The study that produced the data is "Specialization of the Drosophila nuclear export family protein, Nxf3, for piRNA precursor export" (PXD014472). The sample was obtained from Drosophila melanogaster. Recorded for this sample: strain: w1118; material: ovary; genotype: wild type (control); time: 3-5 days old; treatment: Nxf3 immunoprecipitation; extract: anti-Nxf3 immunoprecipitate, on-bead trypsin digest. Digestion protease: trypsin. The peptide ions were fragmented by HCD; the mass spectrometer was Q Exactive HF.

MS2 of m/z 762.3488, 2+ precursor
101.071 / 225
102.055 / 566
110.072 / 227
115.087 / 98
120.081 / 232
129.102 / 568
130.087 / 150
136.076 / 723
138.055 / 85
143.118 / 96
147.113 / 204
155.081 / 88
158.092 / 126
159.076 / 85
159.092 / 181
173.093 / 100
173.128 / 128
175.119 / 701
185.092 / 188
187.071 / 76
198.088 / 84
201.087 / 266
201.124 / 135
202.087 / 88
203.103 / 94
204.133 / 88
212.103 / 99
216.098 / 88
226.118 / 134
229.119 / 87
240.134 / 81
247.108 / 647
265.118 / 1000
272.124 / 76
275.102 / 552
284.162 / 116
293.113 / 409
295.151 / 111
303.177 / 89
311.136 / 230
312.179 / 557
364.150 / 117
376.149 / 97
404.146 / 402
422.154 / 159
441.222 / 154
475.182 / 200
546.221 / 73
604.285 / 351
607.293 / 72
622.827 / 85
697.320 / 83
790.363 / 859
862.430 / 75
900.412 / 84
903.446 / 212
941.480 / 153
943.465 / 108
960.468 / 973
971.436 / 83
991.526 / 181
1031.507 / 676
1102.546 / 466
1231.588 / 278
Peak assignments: 102.055: a1; 110.072: imm H; 136.076: imm Y; 158.092: y1-NH3; 159.092: imm W; 173.093: EA-CO internal; 175.119: y1; 201.087: EA internal; 265.118: a2; 272.124: EAA internal; 275.102: b2-H2O; 293.113: b2; 295.151: y2-NH3; 312.179: y2; 364.150: YEA internal; 404.146: b3-H2O; 422.154: b3; 441.222: y3; 475.182: b4-H2O; 546.221: b5-H2O; 604.285: y4; 607.293: y10-H2O²⁺; 790.363: y5; 903.446: y6; 960.468: y7; 1031.507: y8; 1102.546: y9; 1231.588: y10
Candidate sequences:
* EYEAAGIWYEHR | 0.99
Modified residues: none
Calculated monoisotopic mass: 1522.6841 Da